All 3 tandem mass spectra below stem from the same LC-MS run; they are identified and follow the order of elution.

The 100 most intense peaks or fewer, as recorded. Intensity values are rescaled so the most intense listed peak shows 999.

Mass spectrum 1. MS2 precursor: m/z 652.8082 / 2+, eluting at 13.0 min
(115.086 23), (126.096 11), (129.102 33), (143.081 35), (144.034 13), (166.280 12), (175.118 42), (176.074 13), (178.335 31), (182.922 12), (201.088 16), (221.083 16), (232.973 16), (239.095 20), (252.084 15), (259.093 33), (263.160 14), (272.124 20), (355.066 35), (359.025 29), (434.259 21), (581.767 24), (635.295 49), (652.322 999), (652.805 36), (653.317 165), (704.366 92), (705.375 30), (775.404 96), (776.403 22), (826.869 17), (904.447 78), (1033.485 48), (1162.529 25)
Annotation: a2 = 115.086, b2 = 143.081, y1 = 175.118, int(AE) = 201.088, int(EE) = 259.093, b3 = 272.124, y10(2+) = 581.767, p(2+) = 652.805, y6 = 704.366, y6 M+1 = 705.375, y7 = 775.404, y7 M+1 = 776.403, y8 = 904.447, y9 = 1033.485, y10 = 1162.529
Leading candidate: AAEEEAGSEQKR
Confidence: 99%
Modifications: none
Formula: C51H85N17O23
Bonds covered: 6 of 11

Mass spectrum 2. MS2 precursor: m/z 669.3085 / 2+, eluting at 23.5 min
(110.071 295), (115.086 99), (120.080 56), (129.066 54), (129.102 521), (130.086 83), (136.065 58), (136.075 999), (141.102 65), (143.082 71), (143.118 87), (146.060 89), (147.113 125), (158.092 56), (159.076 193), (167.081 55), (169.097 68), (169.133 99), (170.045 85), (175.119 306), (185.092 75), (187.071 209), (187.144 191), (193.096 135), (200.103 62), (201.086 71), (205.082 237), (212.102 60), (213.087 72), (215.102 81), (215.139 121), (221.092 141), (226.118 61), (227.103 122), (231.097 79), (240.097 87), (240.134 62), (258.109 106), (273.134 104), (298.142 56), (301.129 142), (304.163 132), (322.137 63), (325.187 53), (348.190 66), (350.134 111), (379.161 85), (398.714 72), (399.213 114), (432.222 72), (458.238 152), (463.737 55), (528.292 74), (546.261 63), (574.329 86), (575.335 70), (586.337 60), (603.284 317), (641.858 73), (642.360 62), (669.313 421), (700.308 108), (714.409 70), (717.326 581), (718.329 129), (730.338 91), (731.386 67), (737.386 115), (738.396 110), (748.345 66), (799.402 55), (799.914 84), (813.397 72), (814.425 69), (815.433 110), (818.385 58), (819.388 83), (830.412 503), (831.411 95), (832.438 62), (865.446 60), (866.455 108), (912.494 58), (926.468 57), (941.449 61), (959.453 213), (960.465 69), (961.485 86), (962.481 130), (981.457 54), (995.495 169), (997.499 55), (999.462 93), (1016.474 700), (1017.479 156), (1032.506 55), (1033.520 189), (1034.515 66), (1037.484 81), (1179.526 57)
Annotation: imm Y = 136.075, y1-17 = 158.092, b2 = 159.076, y1 = 175.119, int(AGE-18) = 240.097, int(AGE) = 258.109, y2 = 304.163, b3 = 322.137, int(YGE) = 350.134, b4 = 379.161, y4 = 432.222, y5 = 546.261, y6 = 603.284, y7 = 717.326, y7 M+1 = 718.329, y8 = 830.412, y8 M+1 = 831.411, y9-18 = 941.449, y9 = 959.453, y9 M+1 = 960.465, y10 = 1016.474, y10 M+1 = 1017.479
Leading candidate: TGYGELNGNAGER
Confidence: 99%
Modifications: none
Formula: C54H84N18O22
Bonds covered: 10 of 12

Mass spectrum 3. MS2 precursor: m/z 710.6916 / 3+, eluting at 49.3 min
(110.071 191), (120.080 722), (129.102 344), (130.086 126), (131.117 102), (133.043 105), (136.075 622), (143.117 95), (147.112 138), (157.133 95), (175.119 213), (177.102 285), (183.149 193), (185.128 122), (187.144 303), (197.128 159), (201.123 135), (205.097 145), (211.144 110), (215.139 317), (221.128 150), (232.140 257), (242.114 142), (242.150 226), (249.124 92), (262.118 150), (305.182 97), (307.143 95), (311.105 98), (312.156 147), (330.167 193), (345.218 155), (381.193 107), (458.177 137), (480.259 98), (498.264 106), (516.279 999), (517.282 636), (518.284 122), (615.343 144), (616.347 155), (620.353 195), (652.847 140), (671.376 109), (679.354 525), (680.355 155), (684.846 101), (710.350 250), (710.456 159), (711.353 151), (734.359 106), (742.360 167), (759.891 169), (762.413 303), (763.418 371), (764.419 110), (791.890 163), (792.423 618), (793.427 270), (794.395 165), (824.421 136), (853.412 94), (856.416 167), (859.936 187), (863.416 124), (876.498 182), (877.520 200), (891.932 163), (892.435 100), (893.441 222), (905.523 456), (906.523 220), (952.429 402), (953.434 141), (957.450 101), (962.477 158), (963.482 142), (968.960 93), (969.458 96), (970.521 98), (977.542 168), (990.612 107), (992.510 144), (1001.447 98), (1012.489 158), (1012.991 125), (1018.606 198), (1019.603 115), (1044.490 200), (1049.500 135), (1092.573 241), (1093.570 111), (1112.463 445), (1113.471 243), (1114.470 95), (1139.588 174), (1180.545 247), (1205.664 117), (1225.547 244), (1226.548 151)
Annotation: imm F = 120.080, imm C(cam) = 133.043, y1 = 175.119, int(PVD) = 312.156, y5 = 620.353, b7 = 679.354, b7 M+1 = 680.355, b9 = 905.523, b9 M+1 = 906.523, y8 = 952.429, y8 M+1 = 953.434, a10 = 990.612, b10 = 1018.606, b10 M+1 = 1019.603, y9 = 1112.463, y9 M+1 = 1113.471, y9 M+2 = 1114.470, y10 = 1225.547, y10 M+1 = 1226.548
Leading candidate: RGPGPVDLLLC[+57.0215]C[+57.0215]GDFQAVR
Confidence: 99%
Modifications: carbamidomethylation on C11 and carbamidomethylation on C12
Formula: C91H148N28O27S2
Bonds covered: 6 of 18
Probable co-eluting peptide: LTLDTIFVPNTGK/2 at m/z 709.90, with y1 = 147.112, b2 = 215.139, y3 = 305.182, y5 = 516.279, y6 = 615.343, y7 = 762.413

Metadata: The sample analysed here came from Homo sapiens. The sample was digested using trypsin. Instrument used: Orbitrap Fusion Lumos. Fragmentation used: HCD.